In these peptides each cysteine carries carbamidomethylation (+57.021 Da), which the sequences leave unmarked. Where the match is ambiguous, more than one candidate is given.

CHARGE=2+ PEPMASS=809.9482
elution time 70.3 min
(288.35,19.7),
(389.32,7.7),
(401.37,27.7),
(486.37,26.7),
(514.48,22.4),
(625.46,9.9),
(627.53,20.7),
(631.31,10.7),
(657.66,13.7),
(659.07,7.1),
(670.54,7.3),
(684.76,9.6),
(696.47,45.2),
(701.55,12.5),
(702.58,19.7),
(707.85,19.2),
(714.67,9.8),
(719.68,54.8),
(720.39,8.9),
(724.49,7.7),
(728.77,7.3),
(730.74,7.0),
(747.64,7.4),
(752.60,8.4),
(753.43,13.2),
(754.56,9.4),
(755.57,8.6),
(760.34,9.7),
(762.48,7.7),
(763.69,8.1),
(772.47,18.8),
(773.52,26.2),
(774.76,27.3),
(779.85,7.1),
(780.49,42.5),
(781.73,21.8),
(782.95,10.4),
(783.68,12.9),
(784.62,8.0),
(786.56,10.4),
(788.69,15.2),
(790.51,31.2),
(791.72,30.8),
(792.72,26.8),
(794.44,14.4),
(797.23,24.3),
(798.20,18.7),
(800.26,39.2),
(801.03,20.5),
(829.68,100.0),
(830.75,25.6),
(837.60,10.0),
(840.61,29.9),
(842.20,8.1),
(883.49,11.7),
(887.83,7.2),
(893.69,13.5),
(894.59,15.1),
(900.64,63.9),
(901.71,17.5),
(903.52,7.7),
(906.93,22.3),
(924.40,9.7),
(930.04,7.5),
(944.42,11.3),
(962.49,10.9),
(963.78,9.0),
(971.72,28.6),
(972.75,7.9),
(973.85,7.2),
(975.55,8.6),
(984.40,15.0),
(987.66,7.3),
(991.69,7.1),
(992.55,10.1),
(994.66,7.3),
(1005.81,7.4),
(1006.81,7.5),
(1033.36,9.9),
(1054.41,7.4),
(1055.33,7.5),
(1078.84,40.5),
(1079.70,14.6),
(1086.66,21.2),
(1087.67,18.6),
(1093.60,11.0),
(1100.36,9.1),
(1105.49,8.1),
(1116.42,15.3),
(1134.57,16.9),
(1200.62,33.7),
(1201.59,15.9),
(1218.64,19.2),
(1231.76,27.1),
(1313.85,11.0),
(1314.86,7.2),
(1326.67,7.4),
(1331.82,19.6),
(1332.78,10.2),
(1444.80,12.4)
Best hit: GFTLNDAAN(deam)SLLIIR (confidence 98%)
Mods: deamidation on N9; Calculated monoisotopic mass: 1617.8726 Da; Precursor mass error: +5.7 ppm; Matched intensity: 37%; Cleavages seen: 12 of 14; Protein match: Leucine-rich PPR motif-containing protein, mitochondrial (Lrpprc, Q6PB66); Residues the ladder does not order: G1-T3
Peak identities: 829.68 (y7), 900.64 (y8), 1200.62 (y11), 790.51 (b8), 971.72 (y9), 401.37 (y3), 486.37 (y9²⁺), 830.75 (y7 iso1), 514.48 (y4), 1086.66 (y10), 627.53 (y5), 288.35 (y2), 1331.82 (b13), 1218.64 (b12), 772.47 (b8-H2O), 1087.67 (y10 iso1), 901.71 (y8 iso1), 1201.59 (y11 iso1), 657.66 (y12²⁺), 1444.80 (b14), 1313.85 (y12), 631.31 (b6-NH3), 1332.78 (b13 iso1), 992.55 (b10), 714.67 (y6), 975.55 (b10-NH3), 972.75 (y9 iso1), 762.48 (a8)

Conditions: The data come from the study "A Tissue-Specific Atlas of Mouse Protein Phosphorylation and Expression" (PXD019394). Taxon: Mus musculus. Tissue protein extracts separated by SDS-PAGE (65 µg), gel slices digested in-gel with trypsin; phosphopeptides enriched by SCX fractionation and IMAC; LC-MS/MS on LTQ-Velos-Orbitrap. Proteins were cut into peptides with trypsin. How were the ions fragmented? By CID. Expect fragment mass errors of up to 0.5 m/z.